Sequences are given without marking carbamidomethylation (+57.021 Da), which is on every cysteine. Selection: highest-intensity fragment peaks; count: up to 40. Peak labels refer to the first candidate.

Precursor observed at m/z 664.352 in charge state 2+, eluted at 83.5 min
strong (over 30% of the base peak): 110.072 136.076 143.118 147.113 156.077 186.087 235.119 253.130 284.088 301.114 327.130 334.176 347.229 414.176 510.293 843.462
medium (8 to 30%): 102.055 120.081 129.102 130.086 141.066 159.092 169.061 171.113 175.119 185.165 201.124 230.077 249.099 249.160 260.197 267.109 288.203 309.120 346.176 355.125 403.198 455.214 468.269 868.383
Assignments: y1 +K 147.113; y2 +I 260.197; y3 +S 347.229; y4 +Y 510.293; y7 +GYI 843.462; b2 +AN 186.087; b3 +D 301.114; y1-H2O 129.102; y1-NH3 130.086; b2-NH3 169.061; b3-NH3 284.088; b4-NH3 355.125; int LGY 334.176; imm(Y) 136.076
Call: ANDALGYIYSIK 0.99
Modified residues: none | Matched intensity: 44% | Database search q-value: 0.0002

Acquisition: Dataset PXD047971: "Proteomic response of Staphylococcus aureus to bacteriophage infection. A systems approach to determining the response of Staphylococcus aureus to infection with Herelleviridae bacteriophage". Species: Staphylococcus aureus. Cells were lysed with lysostaphin and deoxycholate, reduced with TCEP, alkylated with chloroacetamide, precipitated with chloroform-methanol, digested with trypsin and desalted on C18. Analysis was by nanoLC reversed-phase C18 on a Q Exactive HF-X with nano-ESI. Sample details: strain: SA191REV (sequence type 239); material: cells; medium: LB. Enzyme: trypsin.